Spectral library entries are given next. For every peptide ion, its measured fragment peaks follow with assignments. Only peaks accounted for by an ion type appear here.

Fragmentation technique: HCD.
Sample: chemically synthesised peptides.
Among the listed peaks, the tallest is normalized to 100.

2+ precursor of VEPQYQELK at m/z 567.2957
BEGIN PEAKS
102.055: 8 E immonium
129.102: 29 y1-H2O
130.086: 13 y1-NH3
136.076: 8 Y immonium
147.113: 26 y1
198.124: 15 internal PQ-CO
201.123: 100 a2
226.119: 56 internal PQ
229.118: 34 b2
242.186: 5 y2-H2O
258.108: 9 internal QE
260.197: 32 y2
292.129: 18 internal QY
337.150: 14 internal EPQ-H2O
355.163: 3 internal EPQ
371.189: 3 internal QEL
389.182: 19 internal PQY
389.240: 13 y3
395.709: 4 y6-H2O++
403.160: 10 internal YQE-H2O
421.172: 23 internal YQE
444.727: 15 y7-NH3++
453.240: 54 y7++
499.292: 7 y4-H2O
534.254: 7 internal YQEL
646.283: 34 internal PQYQE
680.361: 66 y5
759.370: 10 internal PQYQEL
790.411: 9 y6-H2O
791.394: 25 y6-NH3
808.419: 34 y6
888.446: 3 y7-NH3
905.473: 61 y7
END PEAKS
Assignment confidence: 0.99

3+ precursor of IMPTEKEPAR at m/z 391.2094
BEGIN PEAKS
104.053: 10 M immonium
171.113: 34 internal PT-CO
175.119: 47 y1
181.097: 21 internal PT-H2O
199.108: 20 internal PT
203.103: 8 internal TE-CO
217.137: 100 a2
231.098: 6 internal TE
245.131: 10 b2
300.677: 11 y5++
310.137: 16 internal PTE-H2O
326.181: 10 y3-NH3
328.152: 9 internal PTE
343.208: 83 y3
406.717: 11 y7-H2O++
415.722: 35 y7++
454.240: 10 y4-H2O
455.241: 12 y8-H2O++
464.248: 76 y8++
472.251: 40 y4
529.766: 8 y9++
600.347: 60 y5
711.380: 7 y6-H2O
729.390: 60 y6
812.426: 7 y7-H2O
830.436: 74 y7
927.486: 9 y8
END PEAKS
Assignment confidence: 0.99